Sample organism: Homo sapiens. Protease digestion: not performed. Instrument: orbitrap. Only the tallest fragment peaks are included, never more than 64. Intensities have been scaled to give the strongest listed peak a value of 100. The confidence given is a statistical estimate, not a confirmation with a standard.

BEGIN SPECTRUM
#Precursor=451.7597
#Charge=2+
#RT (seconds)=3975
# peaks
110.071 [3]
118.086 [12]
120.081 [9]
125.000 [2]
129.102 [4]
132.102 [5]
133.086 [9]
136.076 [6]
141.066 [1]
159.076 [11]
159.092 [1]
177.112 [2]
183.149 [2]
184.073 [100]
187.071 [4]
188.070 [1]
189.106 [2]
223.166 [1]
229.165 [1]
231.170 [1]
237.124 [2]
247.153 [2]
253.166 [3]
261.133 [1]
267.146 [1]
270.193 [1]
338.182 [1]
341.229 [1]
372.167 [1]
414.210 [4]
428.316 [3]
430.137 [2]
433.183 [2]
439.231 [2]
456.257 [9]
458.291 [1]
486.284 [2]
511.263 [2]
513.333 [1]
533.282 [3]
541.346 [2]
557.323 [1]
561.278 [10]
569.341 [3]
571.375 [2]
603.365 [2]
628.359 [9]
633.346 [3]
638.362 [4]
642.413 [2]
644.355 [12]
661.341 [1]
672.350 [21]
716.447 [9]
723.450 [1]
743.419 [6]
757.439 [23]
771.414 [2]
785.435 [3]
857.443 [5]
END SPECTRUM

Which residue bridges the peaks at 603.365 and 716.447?
The spacing comes out at 113.082. That corresponds to leucine or isoleucine (L/I), residue mass 113.084.

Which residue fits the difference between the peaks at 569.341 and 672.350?
Between the peaks lies a gap of 103.009, matching cysteine (C), for which the residue mass is 103.009.

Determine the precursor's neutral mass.
Subtract 1.00728 from the m/z and multiply the result by 2: 901.505 Da.

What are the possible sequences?
DALRICIV
Posterior probability: 0.99
Close rivals: none close

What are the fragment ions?
y1 at 118.086, a2 at 159.076, b2 at 187.071, y2 at 231.170, int ALR at 341.229, b4-NH3 at 439.231, b4 at 456.257, int LRIC at 486.284, a5 at 541.346, b5 at 569.341, y5 at 603.365, a6 at 644.355, b6 at 672.350, y6 at 716.447, a7 at 757.439, b7 at 785.435